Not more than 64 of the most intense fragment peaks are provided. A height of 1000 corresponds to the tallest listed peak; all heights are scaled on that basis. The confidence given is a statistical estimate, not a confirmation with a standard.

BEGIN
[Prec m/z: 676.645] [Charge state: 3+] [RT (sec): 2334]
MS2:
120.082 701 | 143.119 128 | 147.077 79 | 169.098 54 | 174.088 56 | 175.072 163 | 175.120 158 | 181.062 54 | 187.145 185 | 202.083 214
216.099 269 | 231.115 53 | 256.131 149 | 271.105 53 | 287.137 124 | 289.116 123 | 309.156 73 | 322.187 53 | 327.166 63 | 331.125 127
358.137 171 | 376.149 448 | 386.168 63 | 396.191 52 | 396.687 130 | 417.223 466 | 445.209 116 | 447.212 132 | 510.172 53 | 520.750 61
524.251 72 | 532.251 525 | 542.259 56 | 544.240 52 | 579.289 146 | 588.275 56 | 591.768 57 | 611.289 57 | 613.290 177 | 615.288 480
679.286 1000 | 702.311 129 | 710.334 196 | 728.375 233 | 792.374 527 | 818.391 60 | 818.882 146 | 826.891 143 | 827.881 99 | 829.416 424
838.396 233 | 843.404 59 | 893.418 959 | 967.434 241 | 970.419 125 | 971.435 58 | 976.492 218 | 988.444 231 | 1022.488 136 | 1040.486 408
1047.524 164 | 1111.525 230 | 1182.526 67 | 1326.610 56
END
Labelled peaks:
175.120 → y1
417.223 → y3
532.251 → y4
679.286 → y5
792.374 → y6
396.687 → y6++
893.418 → y7
447.212 → y7++
1040.486 → y8
520.750 → y8++
1111.525 → y9
1326.610 → y11
826.891 → y15++
175.072 → b2
289.116 → b3
376.149 → b4
544.240 → b6
702.311 → b8
988.444 → b11
615.288 → y5-CH4SO
728.375 → y6-CH4SO
829.416 → y7-CH4SO
976.492 → y8-CH4SO
1022.488 → y8-H2O
1047.524 → y9-CH4SO
611.289 → y10-H2O++
271.105 → b3-H2O
358.137 → b4-H2O
970.419 → b11-H2O
147.077 → a2
169.098 → internal-PA
174.088 → internal-SN-CO
202.083 → internal-SN
216.099 → internal-SQ
256.131 → internal-SPA
287.137 → internal-ASQ
327.166 → internal-PASA
386.168 → internal-SNSP
542.259 → internal-PASASQ
120.082 → imm F
Best match: SSNSPASASQAFTIM(+15.99)DQNR (confidence 0.99)
Modified residues: oxidation on M15
Molecular formula: C81H130N26O33S
Share of listed intensity explained: 79%
Backbone bonds with an ion: 13 of 18
Protein: Myosin regulatory light chain 10 (MYL10, Q9BUA6)
Precursor neutral mass: 2026.913 Da
Residues the ladder does not order: P5-A6, S7-A8, S9-Q10, Q17-N18

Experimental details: Organism(s): Homo sapiens. Fragmentation mode: HCD.